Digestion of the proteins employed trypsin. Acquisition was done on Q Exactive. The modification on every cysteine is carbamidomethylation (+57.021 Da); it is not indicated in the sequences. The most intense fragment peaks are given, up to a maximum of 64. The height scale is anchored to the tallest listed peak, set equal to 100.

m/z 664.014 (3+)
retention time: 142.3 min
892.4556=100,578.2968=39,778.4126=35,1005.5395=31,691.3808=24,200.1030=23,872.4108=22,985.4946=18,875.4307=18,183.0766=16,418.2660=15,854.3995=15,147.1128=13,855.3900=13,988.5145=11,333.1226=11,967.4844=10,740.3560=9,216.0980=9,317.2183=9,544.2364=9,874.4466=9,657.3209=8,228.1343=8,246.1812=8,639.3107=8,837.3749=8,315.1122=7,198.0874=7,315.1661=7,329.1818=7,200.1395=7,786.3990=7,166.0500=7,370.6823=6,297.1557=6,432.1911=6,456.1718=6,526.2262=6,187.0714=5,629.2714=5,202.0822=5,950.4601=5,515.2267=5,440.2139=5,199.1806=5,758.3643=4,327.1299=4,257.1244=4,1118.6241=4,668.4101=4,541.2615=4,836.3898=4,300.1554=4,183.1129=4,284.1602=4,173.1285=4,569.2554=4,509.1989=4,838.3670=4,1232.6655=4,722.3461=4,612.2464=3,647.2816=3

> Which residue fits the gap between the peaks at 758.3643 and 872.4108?
Measured gap 114.0465 versus residue mass 114.0429: a match to asparagine (N).

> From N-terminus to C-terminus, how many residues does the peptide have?
Its length is 19 residues.

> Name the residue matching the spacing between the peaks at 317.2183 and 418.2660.
Here the gap is 101.0477, a match for threonine (T) with its residue mass of 101.0477.

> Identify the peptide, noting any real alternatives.
AQGTGELTNLLNSICTAVK (high, 99%)

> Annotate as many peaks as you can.
147.1128 -> y1, 183.0766 -> b2-NH3, 187.0714 -> int(GE), 198.0874 -> int(TN-H2O), 200.1030 -> b2, 200.1395 -> int(NL-CO), 202.0822 -> int(NS), 216.0980 -> int(TN), 228.1343 -> int(NL), 246.1812 -> y2, 257.1244 -> b3, 297.1557 -> int(LNS-H2O), 300.1554 -> int(GEL), 315.1122 -> int(CTA-H2O), 315.1661 -> int(LNS), 317.2183 -> y3, 329.1818 -> int(LTN), 333.1226 -> int(CTA), 418.2660 -> y4, 432.1911 -> int(CTAV), 526.2262 -> b6-H2O, 544.2364 -> b6, 578.2968 -> y5, 639.3107 -> b7-H2O, 657.3209 -> b7, 691.3808 -> y6, 740.3560 -> b8-H2O, 758.3643 -> b8, 778.4126 -> y7, 854.3995 -> b9-H2O, 855.3900 -> b9-NH3, 872.4108 -> b9, 874.4466 -> y8-H2O, 875.4307 -> y8-NH3, 892.4556 -> y8, 967.4844 -> b10-H2O, 985.4946 -> b10, 988.5145 -> y9-NH3, 1005.5395 -> y9, 1118.6241 -> y10, 1232.6655 -> y11

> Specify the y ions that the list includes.
y1, y2, y3, y4, y5, y6, y7, y8, y9, y10 and y11.